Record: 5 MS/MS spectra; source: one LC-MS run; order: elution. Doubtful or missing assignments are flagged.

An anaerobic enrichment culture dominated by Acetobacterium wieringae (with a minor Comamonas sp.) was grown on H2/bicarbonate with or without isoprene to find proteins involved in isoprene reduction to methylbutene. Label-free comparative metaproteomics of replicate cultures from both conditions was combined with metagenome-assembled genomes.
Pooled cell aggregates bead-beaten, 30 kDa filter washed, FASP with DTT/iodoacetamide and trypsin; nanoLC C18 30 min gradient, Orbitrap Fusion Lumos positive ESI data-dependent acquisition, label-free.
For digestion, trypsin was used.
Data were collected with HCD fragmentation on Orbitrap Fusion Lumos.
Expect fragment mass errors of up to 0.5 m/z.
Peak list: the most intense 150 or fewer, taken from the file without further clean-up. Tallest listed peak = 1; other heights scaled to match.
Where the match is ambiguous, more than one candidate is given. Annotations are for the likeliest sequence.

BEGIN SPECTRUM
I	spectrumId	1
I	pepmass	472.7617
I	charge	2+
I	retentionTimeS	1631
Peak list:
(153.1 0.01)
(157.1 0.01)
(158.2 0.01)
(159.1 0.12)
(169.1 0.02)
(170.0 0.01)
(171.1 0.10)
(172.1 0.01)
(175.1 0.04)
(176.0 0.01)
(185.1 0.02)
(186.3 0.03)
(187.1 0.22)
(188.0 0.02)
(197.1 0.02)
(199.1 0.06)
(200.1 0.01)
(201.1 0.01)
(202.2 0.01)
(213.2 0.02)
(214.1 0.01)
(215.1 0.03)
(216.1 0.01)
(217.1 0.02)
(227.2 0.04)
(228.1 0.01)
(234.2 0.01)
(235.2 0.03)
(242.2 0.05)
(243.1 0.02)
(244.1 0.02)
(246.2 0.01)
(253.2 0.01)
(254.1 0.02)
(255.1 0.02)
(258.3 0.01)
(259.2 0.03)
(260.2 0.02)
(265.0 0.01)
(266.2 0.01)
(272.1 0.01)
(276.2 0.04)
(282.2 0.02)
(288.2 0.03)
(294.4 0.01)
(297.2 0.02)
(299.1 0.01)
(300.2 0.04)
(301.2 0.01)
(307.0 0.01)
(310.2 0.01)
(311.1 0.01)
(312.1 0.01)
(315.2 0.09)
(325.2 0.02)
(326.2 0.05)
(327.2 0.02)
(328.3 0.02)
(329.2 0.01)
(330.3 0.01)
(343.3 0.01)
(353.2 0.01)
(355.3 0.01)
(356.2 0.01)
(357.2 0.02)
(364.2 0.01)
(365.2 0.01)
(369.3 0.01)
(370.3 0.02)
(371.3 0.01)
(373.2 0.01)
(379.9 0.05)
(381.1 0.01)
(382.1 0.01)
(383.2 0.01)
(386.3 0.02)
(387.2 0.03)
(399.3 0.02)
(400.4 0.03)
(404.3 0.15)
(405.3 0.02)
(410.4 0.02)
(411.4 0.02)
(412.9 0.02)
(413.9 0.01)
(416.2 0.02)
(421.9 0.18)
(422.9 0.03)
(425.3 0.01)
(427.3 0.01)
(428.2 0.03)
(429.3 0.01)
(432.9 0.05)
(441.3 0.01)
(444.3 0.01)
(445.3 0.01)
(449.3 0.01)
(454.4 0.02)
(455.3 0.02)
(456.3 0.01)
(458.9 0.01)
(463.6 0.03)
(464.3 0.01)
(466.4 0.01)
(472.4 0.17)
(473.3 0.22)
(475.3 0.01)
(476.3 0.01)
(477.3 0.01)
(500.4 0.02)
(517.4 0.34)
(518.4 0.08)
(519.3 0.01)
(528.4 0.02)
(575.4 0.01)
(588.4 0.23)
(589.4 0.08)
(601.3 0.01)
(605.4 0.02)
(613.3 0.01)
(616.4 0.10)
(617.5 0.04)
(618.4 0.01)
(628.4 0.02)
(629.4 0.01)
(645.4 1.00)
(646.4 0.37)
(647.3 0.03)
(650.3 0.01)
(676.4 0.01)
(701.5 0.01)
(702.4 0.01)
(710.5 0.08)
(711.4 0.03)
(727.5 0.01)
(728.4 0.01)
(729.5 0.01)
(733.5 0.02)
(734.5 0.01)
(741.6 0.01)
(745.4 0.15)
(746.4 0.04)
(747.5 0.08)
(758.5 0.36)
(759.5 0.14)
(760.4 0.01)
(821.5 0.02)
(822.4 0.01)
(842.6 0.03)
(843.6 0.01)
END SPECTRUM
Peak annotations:
| m/z | ion |
|---|---|
| 159.1 | a2 |
| 175.1 | y1 |
| 187.1 | b2 |
| 276.2 | y2 |
| 300.2 | b3 |
| 357.2 | b4 |
| 387.2 | y3-NH3 |
| 404.3 | y3 |
| 405.3 | y3 M+1 |
| 428.2 | b5 |
| 429.3 | b5 M+1 |
| 517.4 | y4 |
| 518.4 | y4 M+1 |
| 588.4 | y5 |
| 589.4 | y5 M+1 |
| 628.4 | y6-NH3 |
| 629.4 | y6-NH3 M+1 |
| 645.4 | y6 |
| 646.4 | y6 M+1 |
| 758.5 | y7 |
| 759.5 | y7 M+1 |
Best candidate: GQ(+0.98)LGAIQTR
Chance of being right: 0.98
Precursor error: +0.2 ppm
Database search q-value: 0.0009

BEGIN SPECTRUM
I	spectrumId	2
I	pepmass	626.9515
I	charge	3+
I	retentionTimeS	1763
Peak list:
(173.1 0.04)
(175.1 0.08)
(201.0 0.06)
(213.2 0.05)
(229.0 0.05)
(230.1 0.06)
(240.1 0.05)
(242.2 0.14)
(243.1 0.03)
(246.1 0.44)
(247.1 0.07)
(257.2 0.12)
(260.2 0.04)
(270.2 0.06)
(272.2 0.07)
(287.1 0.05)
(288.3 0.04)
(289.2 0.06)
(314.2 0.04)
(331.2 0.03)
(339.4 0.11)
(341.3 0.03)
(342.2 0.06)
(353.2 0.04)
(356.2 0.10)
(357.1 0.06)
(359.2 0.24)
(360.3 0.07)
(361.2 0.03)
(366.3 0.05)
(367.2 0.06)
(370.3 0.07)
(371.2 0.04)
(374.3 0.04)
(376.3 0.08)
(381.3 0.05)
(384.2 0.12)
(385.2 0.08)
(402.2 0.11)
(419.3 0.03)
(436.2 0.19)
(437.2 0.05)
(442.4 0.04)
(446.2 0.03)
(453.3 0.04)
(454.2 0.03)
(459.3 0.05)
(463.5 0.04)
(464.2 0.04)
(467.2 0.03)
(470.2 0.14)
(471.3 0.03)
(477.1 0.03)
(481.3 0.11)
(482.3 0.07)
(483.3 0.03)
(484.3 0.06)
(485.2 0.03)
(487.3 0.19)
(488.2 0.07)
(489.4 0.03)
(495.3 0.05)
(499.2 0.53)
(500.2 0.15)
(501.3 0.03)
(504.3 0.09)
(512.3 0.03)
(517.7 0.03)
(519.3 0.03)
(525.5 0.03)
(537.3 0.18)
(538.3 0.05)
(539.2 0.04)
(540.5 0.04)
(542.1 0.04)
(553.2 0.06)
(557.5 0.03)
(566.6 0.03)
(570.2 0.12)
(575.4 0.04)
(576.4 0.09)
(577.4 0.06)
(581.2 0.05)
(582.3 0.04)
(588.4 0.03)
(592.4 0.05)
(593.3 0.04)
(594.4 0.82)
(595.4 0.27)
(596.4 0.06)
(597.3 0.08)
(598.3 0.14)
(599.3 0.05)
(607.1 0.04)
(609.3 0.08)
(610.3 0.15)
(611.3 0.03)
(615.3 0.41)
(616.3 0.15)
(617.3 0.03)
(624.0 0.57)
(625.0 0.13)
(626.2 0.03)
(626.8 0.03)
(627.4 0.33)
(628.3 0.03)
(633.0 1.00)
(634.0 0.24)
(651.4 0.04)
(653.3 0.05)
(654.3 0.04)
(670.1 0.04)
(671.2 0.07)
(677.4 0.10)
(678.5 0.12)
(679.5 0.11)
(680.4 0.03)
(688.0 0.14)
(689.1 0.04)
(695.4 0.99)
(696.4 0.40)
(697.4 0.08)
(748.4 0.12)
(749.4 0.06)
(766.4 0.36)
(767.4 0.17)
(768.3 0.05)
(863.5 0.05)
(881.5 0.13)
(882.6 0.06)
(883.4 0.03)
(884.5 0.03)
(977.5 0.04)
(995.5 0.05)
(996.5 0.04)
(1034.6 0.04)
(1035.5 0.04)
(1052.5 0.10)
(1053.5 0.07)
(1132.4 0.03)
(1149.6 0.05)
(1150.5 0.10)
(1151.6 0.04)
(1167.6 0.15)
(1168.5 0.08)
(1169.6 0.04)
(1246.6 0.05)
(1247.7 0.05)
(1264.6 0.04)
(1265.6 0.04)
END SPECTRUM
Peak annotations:
| m/z | ion |
|---|---|
| 175.1 | y1 |
| 246.1 | b2 |
| 289.2 | y2 |
| 342.2 | b3-NH3 |
| 359.2 | b3 |
| 360.3 | b3 M+1 |
| 436.2 | y3 |
| 437.2 | y3 M+1 |
| 470.2 | b4-NH3 |
| 471.3 | b4-NH3 M+1 |
| 487.3 | b4 |
| 488.2 | b4 M+1 |
| 519.3 | y4-H2O |
| 537.3 | y4 |
| 538.3 | y4 M+1 |
| 594.4 | y5 |
| 595.4 | y5 M+1 |
| 597.3 | b5-H2O |
| 598.3 | b5-NH3 |
| 599.3 | b5-NH3 M+1 |
| 615.3 | b5 |
| 616.3 | b5 M+1 |
| 624.0 | y12-H2O(2+) |
| 633.0 | y12(2+) |
| 677.4 | y6-H2O |
| 688.0 | y13-H2O(2+) |
| 695.4 | y6 |
| 696.4 | y6 M+1 |
| 748.4 | y7-H2O |
| 766.4 | y7 |
| 767.4 | y7 M+1 |
| 881.5 | y8 |
| 882.6 | y8 M+1 |
| 884.5 | b8 |
| 995.5 | y9 |
| 1052.5 | y10 |
| 1053.5 | y10 M+1 |
| 1150.5 | y11-NH3 |
| 1151.6 | y11-NH3 M+1 |
| 1167.6 | y11 |
| 1168.5 | y11 M+1 |
| 1264.6 | y12 |
Best candidate: MNLQQPN(+0.98)GNDATGTFNR
Chance of being right: 0.80
Close rivals: MNLQQPNGN(+0.98)DATGTFNR, probability 0.10
The site of the modification is ambiguous.

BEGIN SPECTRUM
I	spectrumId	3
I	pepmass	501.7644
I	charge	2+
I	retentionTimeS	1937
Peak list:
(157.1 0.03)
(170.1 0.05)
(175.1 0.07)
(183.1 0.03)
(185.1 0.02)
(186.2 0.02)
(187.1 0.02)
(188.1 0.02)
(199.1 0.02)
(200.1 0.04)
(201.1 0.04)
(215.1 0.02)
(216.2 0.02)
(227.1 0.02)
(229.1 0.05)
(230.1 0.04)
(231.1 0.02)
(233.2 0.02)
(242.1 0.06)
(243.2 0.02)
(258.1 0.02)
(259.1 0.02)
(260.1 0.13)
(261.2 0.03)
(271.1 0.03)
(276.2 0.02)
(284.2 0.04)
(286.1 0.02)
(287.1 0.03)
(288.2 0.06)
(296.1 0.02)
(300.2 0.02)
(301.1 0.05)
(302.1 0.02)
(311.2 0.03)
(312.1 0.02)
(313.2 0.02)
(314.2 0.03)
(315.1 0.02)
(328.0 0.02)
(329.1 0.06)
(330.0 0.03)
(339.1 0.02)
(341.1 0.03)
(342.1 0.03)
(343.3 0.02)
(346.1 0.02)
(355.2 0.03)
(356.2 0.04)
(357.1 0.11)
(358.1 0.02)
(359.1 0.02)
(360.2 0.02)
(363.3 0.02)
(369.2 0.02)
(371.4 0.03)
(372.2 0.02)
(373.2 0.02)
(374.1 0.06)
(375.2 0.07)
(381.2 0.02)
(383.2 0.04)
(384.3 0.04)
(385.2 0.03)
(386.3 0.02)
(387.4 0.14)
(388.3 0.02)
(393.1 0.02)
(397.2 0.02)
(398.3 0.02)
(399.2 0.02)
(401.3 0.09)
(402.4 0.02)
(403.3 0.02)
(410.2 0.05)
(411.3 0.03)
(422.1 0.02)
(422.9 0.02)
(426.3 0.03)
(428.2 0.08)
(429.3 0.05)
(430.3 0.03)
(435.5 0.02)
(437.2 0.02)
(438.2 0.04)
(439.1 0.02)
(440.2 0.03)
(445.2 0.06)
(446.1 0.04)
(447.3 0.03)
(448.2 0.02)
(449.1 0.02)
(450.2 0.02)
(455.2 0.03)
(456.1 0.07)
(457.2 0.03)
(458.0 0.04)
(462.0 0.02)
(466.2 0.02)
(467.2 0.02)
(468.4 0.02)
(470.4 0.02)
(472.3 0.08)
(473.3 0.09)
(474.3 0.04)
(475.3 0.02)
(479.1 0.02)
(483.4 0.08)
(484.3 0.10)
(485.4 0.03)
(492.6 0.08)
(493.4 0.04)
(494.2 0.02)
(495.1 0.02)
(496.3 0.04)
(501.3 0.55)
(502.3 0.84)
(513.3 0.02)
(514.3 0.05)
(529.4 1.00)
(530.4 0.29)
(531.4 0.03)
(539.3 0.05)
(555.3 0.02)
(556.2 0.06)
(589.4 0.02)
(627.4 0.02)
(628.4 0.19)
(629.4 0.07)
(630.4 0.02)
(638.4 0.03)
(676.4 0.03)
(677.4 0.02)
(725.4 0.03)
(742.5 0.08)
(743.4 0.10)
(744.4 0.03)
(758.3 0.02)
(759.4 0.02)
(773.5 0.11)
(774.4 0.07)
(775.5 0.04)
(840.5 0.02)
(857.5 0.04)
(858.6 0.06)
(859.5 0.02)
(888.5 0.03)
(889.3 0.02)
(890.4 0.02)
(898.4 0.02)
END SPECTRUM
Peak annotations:
| m/z | ion |
|---|---|
| 175.1 | y1 |
| 242.1 | b3-H2O |
| 260.1 | b3 |
| 288.2 | y2 |
| 357.1 | b4-H2O |
| 375.2 | b4 |
| 384.3 | y3-NH3 |
| 401.3 | y3 |
| 402.4 | y3 M+1 |
| 456.1 | b5-H2O |
| 472.3 | y4 |
| 529.4 | y5 |
| 530.4 | y5 M+1 |
| 628.4 | y6 |
| 629.4 | y6 M+1 |
| 743.4 | y7 |
| 744.4 | y7 M+1 |
| 858.6 | y8 |
| 859.5 | y8 M+1 |
Best candidate: SGDN(+0.98)VGALLR
Chance of being right: 0.90
Precursor error: +0.1 ppm
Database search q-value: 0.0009

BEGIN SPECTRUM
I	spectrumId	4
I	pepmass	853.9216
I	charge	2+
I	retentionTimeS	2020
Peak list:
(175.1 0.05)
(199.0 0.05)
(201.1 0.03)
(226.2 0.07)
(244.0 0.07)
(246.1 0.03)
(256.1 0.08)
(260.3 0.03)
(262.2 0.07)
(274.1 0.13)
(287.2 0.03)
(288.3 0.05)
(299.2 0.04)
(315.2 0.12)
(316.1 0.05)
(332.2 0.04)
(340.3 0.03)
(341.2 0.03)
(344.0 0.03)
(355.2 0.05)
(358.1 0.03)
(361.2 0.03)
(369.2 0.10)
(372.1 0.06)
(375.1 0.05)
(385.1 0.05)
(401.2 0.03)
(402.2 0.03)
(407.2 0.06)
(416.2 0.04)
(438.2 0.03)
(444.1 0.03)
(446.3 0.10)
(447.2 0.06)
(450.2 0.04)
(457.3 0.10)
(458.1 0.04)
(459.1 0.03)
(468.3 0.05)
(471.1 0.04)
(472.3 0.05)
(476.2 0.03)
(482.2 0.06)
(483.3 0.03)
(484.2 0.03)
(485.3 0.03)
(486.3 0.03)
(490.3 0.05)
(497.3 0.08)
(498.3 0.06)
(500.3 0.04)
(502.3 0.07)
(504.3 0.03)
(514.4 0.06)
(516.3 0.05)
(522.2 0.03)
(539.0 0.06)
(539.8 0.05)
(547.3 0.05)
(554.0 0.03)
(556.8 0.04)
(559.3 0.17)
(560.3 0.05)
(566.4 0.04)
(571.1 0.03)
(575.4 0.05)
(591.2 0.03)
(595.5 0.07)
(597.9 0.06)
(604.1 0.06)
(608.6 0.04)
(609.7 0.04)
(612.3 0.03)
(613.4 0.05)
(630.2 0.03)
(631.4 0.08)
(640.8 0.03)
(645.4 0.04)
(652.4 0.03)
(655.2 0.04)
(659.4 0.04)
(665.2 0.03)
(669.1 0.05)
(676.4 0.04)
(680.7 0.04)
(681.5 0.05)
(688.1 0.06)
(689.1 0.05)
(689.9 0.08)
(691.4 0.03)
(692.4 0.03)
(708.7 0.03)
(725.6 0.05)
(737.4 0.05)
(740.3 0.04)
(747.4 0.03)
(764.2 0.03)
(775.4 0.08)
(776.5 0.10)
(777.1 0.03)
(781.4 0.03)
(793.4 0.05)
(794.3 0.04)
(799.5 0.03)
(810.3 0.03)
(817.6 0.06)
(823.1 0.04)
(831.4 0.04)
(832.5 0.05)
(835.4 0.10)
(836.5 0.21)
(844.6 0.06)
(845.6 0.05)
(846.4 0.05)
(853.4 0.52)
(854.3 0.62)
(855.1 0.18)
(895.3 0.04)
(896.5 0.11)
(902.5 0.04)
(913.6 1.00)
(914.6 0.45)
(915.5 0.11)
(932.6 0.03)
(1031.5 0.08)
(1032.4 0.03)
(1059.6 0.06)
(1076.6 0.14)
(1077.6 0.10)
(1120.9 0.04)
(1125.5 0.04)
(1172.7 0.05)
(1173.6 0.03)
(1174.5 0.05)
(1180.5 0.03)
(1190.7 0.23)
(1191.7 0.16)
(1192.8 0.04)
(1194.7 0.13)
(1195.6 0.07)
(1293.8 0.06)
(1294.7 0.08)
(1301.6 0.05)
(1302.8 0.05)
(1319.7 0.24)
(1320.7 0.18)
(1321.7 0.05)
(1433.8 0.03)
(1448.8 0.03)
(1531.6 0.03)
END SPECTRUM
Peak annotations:
| m/z | ion |
|---|---|
| 175.1 | y1 |
| 246.1 | a3 |
| 256.1 | b3-H2O |
| 262.2 | y2 |
| 274.1 | b3 |
| 369.2 | b4-H2O |
| 446.3 | y4 |
| 457.3 | y8(2+) |
| 516.3 | b5 |
| 559.3 | y5 |
| 560.3 | y5 M+1 |
| 612.3 | b6-H2O |
| 613.4 | b6-NH3 |
| 630.2 | b6 |
| 775.4 | b7-H2O |
| 776.5 | b7-NH3 |
| 793.4 | b7 |
| 799.5 | y7-NH3 |
| 896.5 | y8-NH3 |
| 913.6 | y8 |
| 914.6 | y8 M+1 |
| 1059.6 | y9-NH3 |
| 1076.6 | y9 |
| 1077.6 | y9 M+1 |
| 1190.7 | y10 |
| 1191.7 | y10 M+1 |
| 1319.7 | y11 |
| 1320.7 | y11 M+1 |
Best candidate: DGTLENYPQEIAISR picked at isotope +1
Chance of being right: 0.95
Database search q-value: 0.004

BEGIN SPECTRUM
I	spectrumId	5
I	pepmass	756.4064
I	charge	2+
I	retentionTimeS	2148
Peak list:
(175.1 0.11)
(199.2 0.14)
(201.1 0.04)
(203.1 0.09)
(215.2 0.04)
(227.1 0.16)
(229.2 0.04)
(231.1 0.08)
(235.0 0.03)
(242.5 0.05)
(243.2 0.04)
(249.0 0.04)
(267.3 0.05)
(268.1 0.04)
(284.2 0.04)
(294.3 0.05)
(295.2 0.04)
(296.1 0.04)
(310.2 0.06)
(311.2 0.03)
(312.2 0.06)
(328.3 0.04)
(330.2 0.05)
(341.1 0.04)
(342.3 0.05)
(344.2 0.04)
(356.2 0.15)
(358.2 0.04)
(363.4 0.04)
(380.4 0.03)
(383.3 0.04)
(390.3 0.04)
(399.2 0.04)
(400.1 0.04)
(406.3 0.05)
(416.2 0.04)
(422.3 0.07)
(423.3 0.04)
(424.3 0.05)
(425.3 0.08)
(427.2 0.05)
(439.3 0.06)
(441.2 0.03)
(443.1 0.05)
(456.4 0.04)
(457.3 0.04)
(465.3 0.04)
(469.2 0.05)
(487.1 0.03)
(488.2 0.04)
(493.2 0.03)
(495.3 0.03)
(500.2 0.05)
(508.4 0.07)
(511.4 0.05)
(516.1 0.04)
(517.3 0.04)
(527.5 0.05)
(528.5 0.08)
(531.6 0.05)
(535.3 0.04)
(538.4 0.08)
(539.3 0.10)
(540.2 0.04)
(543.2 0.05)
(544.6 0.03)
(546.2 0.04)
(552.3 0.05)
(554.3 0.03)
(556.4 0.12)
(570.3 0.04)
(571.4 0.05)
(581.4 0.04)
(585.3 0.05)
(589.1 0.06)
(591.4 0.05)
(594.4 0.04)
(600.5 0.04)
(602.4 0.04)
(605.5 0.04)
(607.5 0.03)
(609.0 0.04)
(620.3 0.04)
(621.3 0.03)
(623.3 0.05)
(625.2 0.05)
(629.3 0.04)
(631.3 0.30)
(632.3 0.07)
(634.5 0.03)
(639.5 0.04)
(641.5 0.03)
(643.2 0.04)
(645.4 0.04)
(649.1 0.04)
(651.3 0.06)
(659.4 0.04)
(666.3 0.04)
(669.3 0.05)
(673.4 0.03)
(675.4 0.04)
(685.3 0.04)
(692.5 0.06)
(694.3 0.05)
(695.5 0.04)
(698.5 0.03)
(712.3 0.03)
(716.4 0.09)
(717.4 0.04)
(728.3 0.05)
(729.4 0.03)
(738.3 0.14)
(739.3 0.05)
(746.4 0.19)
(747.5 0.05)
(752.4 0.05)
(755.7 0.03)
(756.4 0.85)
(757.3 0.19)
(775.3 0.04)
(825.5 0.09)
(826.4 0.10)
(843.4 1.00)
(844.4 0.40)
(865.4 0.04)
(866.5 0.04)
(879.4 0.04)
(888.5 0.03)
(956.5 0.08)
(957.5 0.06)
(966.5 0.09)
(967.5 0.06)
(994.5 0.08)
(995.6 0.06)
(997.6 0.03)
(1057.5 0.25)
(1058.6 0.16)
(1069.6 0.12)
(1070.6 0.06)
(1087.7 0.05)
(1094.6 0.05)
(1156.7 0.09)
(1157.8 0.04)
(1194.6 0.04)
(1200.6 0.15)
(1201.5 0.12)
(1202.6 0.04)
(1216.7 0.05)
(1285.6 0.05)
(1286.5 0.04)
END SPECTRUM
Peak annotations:
| m/z | ion |
|---|---|
| 175.1 | y1 |
| 199.2 | a2 |
| 227.1 | b2 |
| 328.3 | a3 |
| 356.2 | b3 |
| 538.4 | b5-H2O |
| 539.3 | b5-NH3 |
| 540.2 | b5-NH3 M+1 |
| 556.4 | b5 |
| 631.3 | y6 |
| 632.3 | y6 M+1 |
| 641.5 | a6 |
| 728.3 | y7-H2O |
| 746.4 | y7 |
| 825.5 | y8-H2O |
| 826.4 | y8-NH3 |
| 843.4 | y8 |
| 844.4 | y8 M+1 |
| 956.5 | y9 |
| 957.5 | y9 M+1 |
| 1057.5 | y10 |
| 1058.6 | y10 M+1 |
| 1156.7 | y11 |
| 1157.8 | y11 M+1 |
| 1285.6 | y12 |
| 1286.5 | y12 M+1 |
Best candidate: LLEVTLPN(+0.98)GVANDR
Chance of being right: 0.90
Precursor error: -0.6 ppm
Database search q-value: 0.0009